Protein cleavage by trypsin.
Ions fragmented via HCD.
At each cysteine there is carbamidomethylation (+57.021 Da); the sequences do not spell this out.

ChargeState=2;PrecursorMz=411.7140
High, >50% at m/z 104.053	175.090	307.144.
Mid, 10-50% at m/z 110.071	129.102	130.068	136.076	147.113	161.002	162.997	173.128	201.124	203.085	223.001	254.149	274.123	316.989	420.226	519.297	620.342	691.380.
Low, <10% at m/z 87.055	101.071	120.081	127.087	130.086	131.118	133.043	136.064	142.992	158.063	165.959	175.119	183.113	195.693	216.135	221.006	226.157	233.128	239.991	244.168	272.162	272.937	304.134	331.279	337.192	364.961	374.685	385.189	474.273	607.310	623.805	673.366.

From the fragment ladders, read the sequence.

In neutral form, the 2+ precursor at m/z 411.7140 has a mass of 821.413 Da.

y-ion ladder, read starting at the C-terminus, from H2O plus a proton (19.018):
y1 147.113: +128.095 = K
y2 307.144: +160.031 = C(+57.02)
y3 420.226: +113.082 = L/I
y4 519.297: +99.071 = V
y5 620.342: +101.045 = T
y6 691.380: +71.038 = A
What is left from the last y ion to MH+: 131.04 = M

Reading the b ions from the N-terminus, with a proton (1.007) as the start:
b2 203.085: +202.078 = a gap that fits A + M, or D + S, or T + T (order open)
b3 304.134: +101.049 = T

With a calculated mass of 821.414 Da, MATVICK is the matched peptide. Caveat: nothing in these steps tells L from I.

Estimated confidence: near certain
Interpreted peaks: [(104.053, "Imm-M"), (129.102, "y1-H2O+"), (130.086, "y1-NH3+"), (133.043, "Imm-C(cam)"), (147.113, "y1+"), (173.128, "int TV-CO"), (175.090, "a2+"), (183.113, "int TV-H2O"), (201.124, "int TV"), (203.085, "b2+"), (254.149, "int ATV-H2O"), (272.162, "int ATV"), (274.123, "int IC"), (304.134, "b3+"), (307.144, "y2+"), (337.192, "y6-H2O++"), (385.189, "b4-H2O+"), (420.226, "y3+"), (519.297, "y4+"), (620.342, "y5+"), (673.366, "y6-H2O+"), (691.380, "y6+")]